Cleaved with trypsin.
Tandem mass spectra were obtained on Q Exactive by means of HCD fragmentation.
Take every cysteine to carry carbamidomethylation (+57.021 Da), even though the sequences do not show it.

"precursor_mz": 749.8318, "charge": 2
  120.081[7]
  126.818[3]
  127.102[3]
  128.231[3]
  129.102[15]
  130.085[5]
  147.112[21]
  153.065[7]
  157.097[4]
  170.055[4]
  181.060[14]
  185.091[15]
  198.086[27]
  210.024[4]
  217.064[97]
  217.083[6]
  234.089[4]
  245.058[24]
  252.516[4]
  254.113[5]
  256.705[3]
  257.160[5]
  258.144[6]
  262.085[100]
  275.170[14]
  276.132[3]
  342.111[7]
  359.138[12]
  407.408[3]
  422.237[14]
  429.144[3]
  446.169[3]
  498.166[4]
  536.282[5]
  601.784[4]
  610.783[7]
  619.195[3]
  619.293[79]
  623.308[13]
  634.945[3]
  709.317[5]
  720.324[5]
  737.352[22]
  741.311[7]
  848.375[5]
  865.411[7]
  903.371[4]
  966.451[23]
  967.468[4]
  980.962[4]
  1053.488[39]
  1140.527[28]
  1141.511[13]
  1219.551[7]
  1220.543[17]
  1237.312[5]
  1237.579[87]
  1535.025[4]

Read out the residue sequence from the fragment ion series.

Precursor: m/z 749.8318; charge: 2+; neutral mass: 1497.649 Da.

Reading from the C-terminal end, the y series starts at water plus a proton (19.018):
y1 147.112: +128.094 = K
y2 275.170: +128.058 = Q
y3 422.237: +147.067 = F
y4 536.282: +114.045 = N
y5 623.308: +87.026 = S
y6 737.352: +114.044 = N
y7 865.411: +128.059 = Q
y8 966.451: +101.040 = T
y9 1053.488: +87.037 = S
y10 1140.527: +87.039 = S
y11 1237.579: +97.052 = P
From the end of the y ladder to the whole peptide (MH+): 261.08 = a gap consistent with C(+57.02) + T, or M(+15.99) + N

In the b series, reading runs from the N-terminus and begins at a proton (1.007):
b2 262.085: +261.078 = a gap consistent with C(+57.02) + T, or M(+15.99) + N
b3 359.138: +97.053 = P
b4 446.169: +87.031 = S

So far the sequence reads {261.078}PSSTQNSNFQK, with masses in place of the unread parts.

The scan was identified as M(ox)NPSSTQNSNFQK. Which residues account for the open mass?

261.078 Da is M(ox)N, whose residues add up to 261.078.
Whole peptide: calculated 1497.652 Da, measured 1497.649.

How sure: 0.99
Fragment ions: 147.112 = y1, 275.170 = y2, 422.237 = y3, 536.282 = y4, 623.308 = y5, 737.352 = y6, 865.411 = y7, 966.451 = y8, 1053.488 = y9, 1140.527 = y10, 1237.579 = y11, 619.293 = y11 2+, 262.085 = b2, 359.138 = b3, 446.169 = b4, 129.102 = y1-H2O, 130.085 = y1-NH3, 257.160 = y2-H2O, 258.144 = y2-NH3, 720.324 = y6-NH3, 1220.543 = y11-NH3, 610.783 = y11-NH3 2+, 198.086 = b2-CH4SO, 245.058 = b2-NH3, 342.111 = b3-NH3, 429.144 = b4-NH3, 234.089 = a2, 741.311 = precursor-NH3 2+, 157.097 = int. PS-CO, 185.091 = int. PS, 276.132 = int. FQ, 120.081 = immonium F